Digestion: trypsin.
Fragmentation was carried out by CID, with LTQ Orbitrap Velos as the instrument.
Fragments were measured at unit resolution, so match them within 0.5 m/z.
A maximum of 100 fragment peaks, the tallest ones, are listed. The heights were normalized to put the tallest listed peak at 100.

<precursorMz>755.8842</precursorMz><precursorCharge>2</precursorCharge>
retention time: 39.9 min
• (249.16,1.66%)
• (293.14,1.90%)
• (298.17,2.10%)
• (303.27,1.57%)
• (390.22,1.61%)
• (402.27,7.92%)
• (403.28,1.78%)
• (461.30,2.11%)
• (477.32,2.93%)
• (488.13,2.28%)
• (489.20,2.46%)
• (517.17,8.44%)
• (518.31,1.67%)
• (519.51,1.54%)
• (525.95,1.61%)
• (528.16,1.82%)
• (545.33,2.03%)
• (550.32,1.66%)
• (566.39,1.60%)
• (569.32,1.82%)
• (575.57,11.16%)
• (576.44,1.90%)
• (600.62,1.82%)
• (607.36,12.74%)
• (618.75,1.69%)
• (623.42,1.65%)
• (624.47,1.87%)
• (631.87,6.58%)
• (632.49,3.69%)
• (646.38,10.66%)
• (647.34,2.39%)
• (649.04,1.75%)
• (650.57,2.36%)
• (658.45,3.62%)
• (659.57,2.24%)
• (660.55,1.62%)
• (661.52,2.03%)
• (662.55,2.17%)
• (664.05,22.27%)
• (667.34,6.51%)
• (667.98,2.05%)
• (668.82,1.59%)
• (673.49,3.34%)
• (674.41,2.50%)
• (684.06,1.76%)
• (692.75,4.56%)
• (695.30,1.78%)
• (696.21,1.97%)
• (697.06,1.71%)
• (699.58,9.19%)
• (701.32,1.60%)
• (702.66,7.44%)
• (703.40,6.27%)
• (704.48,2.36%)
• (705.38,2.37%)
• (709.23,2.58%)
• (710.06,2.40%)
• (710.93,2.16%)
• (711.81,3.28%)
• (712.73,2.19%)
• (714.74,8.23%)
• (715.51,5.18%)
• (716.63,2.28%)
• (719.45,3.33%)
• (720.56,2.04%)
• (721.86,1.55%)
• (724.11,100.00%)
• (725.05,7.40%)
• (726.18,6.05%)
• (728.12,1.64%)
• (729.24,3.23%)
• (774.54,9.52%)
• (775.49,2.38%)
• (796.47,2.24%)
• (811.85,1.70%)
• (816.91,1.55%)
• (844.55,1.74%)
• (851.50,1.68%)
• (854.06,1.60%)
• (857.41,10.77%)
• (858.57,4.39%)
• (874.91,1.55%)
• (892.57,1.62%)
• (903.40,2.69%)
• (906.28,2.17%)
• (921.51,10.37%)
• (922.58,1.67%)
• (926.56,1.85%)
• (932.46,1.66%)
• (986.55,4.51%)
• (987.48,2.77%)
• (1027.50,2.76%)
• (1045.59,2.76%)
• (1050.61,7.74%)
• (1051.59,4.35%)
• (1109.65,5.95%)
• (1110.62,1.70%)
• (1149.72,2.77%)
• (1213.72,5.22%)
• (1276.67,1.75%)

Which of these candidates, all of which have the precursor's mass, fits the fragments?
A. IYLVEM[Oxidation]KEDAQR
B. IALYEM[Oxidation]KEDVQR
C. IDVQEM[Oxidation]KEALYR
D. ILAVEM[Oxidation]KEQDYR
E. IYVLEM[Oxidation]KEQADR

Candidate B. Ion matches (b and y): 7 for A, 16 for B, 5 for C, 8 for D and 5 for E.

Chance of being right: 99%
Marked peaks:
402.27 y3
403.28 y3 isotope
517.17 y4 or y8-H2O++
607.36 y9++
646.38 y5
647.34 y5 isotope
664.05 y10++
699.58 y11++
719.45 b6-H2O
720.56 b6-H2O isotope
774.54 y6
775.49 y6 isotope
921.51 y7
922.58 y7 isotope
1050.61 y8
1051.59 y8 isotope
1109.65 b9
1110.62 b9 isotope
1213.72 y9